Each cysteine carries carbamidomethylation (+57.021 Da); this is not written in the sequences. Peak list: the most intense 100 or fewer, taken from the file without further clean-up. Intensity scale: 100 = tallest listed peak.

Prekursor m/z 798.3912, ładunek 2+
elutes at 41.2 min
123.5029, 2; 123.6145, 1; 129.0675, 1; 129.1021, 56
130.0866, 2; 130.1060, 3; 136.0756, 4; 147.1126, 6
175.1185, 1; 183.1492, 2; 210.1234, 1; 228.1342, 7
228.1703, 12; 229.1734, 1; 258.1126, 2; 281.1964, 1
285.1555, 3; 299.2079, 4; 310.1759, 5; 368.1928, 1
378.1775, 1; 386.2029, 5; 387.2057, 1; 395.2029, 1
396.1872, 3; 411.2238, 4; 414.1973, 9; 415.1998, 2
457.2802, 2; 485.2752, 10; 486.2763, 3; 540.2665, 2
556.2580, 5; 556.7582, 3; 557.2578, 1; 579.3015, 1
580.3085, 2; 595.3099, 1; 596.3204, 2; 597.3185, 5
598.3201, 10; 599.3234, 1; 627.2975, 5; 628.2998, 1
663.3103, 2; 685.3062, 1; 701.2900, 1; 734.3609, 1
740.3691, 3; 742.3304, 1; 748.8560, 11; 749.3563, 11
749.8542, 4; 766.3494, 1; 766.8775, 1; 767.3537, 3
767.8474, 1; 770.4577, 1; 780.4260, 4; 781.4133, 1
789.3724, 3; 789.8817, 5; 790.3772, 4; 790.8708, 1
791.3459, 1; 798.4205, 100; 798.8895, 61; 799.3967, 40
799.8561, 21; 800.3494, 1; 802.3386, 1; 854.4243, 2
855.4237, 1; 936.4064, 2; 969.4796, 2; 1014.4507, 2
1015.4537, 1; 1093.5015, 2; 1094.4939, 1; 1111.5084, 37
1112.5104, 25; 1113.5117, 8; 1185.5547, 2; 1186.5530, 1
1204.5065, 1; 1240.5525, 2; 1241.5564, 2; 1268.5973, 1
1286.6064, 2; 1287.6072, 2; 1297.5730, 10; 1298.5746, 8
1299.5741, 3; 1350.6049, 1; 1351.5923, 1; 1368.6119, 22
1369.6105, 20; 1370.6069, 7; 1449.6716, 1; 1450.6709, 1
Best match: VKAGEPCNLSETYK - 99%
Theoretical neutral mass: 1594.7661 Da; Precursor error: +1.1 ppm; Intensity explained: 53%; Stretches of unproven order: N8-L9
Peaks accounted for: 129.1021 (y1-H2O), 1111.5084 (y9), 1112.5104 (y9 13C), 1368.6119 (y12), 1369.6105 (y12 13C), 228.1703 (b2), 749.3563 (y13 2+ 13C), 748.8560 (y13 2+), 1297.5730 (y11), 485.2752 (b5), 1298.5746 (y11 13C), 1113.5117 (y9 13C2), 1370.6069 (y12 13C2), 228.1342 (internal-NL), 147.1126 (y1), 789.8817 (precursor-NH3 2+), 627.2975 (y5), 556.2580 (y9 2+), 386.2029 (internal-KAGE), 310.1759 (y2), 749.8542 (y13 2+ 13C2), 299.2079 (b3), 411.2238 (y3), 790.3772 (precursor-NH3 2+ 13C), 136.0756 (immonium Y), 130.1060 (y1-H2O 13C), 556.7582 (y9 2+ 13C), 1299.5741 (y11 13C2), 486.2763 (b5 13C), 1240.5525 (y10), 130.0866 (y1-NH3), 854.4243 (y7), 1286.6064 (b12), 1014.4507 (y8), 540.2665 (y4), 1185.5547 (b11), 457.2802 (a5), 1287.6072 (b12 13C), 1241.5564 (y10 13C), 969.4796 (b9), 1093.5015 (y9-H2O), 229.1734 (b2 13C), 281.1964 (b3-H2O), 1351.5923 (y12-NH3), 628.2998 (y5 13C), 1186.5530 (b11 13C), 1449.6716 (b13), 1450.6709 (b13 13C), 1350.6049 (y12-H2O), 701.2900 (internal-PCNLSE), 855.4237 (y7 13C), 557.2578 (y9 2+ 13C2), 1015.4537 (y8 13C), 129.0675 (internal-AG), 1268.5973 (b12-H2O), 387.2057 (internal-KAGE 13C)

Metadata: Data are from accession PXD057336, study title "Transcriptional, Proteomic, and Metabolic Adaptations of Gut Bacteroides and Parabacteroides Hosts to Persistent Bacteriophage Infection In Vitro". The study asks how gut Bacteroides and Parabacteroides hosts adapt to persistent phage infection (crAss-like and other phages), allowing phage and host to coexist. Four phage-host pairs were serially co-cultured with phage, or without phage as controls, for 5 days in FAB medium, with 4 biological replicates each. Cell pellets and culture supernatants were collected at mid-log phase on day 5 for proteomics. Protease: trypsin. MS instrument: Orbitrap Exploris 480 | fragmentation: HCD.